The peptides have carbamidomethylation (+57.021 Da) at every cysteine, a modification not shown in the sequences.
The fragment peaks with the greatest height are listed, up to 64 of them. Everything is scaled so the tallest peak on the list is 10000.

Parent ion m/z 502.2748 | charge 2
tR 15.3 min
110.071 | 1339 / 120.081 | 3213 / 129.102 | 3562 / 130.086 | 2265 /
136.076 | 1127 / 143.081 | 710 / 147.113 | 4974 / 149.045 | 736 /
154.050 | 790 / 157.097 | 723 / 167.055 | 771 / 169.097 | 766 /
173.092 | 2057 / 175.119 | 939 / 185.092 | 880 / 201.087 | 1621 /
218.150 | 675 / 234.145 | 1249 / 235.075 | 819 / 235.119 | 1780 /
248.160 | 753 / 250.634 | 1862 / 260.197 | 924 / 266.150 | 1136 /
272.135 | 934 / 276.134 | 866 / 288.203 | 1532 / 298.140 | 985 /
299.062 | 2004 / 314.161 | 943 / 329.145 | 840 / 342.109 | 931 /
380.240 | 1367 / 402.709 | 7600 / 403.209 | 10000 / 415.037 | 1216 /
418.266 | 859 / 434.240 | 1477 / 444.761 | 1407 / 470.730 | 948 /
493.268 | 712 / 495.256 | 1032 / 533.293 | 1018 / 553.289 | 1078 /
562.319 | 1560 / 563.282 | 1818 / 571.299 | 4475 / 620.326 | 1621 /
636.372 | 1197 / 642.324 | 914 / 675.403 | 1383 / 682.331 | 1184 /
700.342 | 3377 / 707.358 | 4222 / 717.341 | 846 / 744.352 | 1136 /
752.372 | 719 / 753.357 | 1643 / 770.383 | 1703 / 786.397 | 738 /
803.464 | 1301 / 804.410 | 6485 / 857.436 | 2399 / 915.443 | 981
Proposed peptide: AEQLSNTLK
Posterior probability: 99%
Modifications: none
Theoretical neutral mass: 1002.5346 Da
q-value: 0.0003
From protein: Acyloxyacyl hydrolase (AOAH, P28039)
Residues: 477-485
Species: Homo sapiens
Marked peaks: {"129.10": "y1-18", "130.09": "y1-17", "147.11": "y1", "173.09": "a2", "201.09": "b2", "260.20": "y2", "329.15": "b3", "493.27": "prec-18^2", "562.32": "y5", "675.40": "y6", "744.35": "b7", "803.46": "y7", "857.44": "b8"}
Apparently also in the isolation window: HPPAPAEPSSDLASK (3+, m/z 501.92): y2 234.15, b2 235.12, b4 403.21, y4 418.27, y5 533.29, b6 571.30, y6 620.33, b7 700.34, y7 707.36, y8 804.41

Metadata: The biological material was derived from Homo sapiens. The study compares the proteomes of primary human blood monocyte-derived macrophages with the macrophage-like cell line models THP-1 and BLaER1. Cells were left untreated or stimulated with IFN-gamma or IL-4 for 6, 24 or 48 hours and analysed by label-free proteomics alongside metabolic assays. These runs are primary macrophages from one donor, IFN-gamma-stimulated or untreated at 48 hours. Experimental condition: material: PBMC-derived macrophages; treatment: untreated; time: 48 h; medium: RPMI-1640 with 5% human serum and M-CSF. Digestion enzyme: trypsin. Mass spectrometer: Orbitrap Exploris 480. Fragmentation method: HCD.